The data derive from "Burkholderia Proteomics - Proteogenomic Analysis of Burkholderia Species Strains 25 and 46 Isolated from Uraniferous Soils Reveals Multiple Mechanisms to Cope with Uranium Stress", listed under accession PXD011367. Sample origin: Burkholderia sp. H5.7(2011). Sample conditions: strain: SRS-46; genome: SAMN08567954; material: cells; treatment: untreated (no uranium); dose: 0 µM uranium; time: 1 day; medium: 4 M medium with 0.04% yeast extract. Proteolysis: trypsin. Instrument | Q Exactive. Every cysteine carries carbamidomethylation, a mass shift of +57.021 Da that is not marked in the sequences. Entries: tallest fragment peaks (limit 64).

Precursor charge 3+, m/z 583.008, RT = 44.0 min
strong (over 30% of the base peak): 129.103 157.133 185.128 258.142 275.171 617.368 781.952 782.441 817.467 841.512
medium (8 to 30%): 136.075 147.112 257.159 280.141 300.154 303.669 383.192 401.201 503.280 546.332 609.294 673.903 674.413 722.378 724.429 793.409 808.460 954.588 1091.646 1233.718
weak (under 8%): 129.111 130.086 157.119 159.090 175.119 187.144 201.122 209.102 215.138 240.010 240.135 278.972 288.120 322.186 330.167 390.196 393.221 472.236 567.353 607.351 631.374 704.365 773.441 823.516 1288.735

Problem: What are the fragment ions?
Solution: 147.112 [y1], 275.171 [y2], 390.196 [y3], 503.280 [y4], 631.374 [y5], 841.512 [y7], 954.588 [y8], 1091.646 [y9], 546.332 [y9²⁺], 1233.718 [y11], 617.368 [y11²⁺], 673.903 [y12²⁺], 724.429 [y13²⁺], 781.952 [y14²⁺], 817.467 [y15²⁺], 185.128 [b2], 300.154 [b3], 401.201 [b4], 793.409 [b8], 129.103 [y1-H2O], 130.086 [y1-NH3], 257.159 [y2-H2O], 258.142 [y2-NH3], 823.516 [y7-H2O], 773.441 [y14-NH3²⁺], 808.460 [y15-H2O²⁺], 383.192 [b4-H2O], 157.133 [a2], 187.144 [int TI-CO], 209.102 [int AH], 215.138 [int TI], 280.141 [int AAH], 322.186 [int AHL], 330.167 [int DTI], 393.221 [int IAAH]

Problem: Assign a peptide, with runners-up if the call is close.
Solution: LADTIAAHLPLKLDQK
Estimated confidence: 99%